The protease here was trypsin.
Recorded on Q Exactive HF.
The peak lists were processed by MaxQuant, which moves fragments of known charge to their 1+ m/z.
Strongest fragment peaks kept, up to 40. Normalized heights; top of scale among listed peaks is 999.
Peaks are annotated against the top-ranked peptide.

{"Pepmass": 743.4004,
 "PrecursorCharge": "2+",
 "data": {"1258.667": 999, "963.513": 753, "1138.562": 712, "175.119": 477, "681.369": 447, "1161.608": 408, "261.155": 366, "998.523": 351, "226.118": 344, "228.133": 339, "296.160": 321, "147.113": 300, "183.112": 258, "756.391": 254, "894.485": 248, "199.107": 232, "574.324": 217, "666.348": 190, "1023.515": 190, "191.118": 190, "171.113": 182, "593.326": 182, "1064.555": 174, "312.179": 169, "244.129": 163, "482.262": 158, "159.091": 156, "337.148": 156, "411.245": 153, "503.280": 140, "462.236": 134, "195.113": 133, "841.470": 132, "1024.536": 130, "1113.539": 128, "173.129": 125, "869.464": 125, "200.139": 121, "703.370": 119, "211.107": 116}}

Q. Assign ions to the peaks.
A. 147.113 -> y1+ +K; 261.155 -> y2+ +N; 503.280 -> y4+ +LE; 666.348 -> y5+ +Y; 963.513 -> y8+ +PSI; 482.262 -> y8++; 1064.555 -> y9+ +T; 1161.608 -> y10+ +P; 1258.667 -> y11+ +P; 228.133 -> b2+ +LN; 244.129 -> y2-NH3+; 211.107 -> b2-NH3+; 200.139 -> a2+; 171.113 -> internal-PT-CO; 195.113 -> internal-PP; 199.107 -> internal-PT; 296.160 -> internal-PPT; 574.324 -> internal-PSIYL; 593.326 -> internal-PPTPSI

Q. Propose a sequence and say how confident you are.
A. LNPPTPSIYLENK
Assignment confidence: confident

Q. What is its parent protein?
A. Lysine-specific demethylase 6A (KDM6A, O15550), residues 936 to 948; it is shared, with other genes numbering 1.

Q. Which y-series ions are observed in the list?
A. y1, y2, y4, y5, y8, y9, y10 and y11.

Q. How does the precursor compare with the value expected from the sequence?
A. From the calculated m/z, 743.4010, an error of -0.8 ppm follows.

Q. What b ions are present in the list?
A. b2.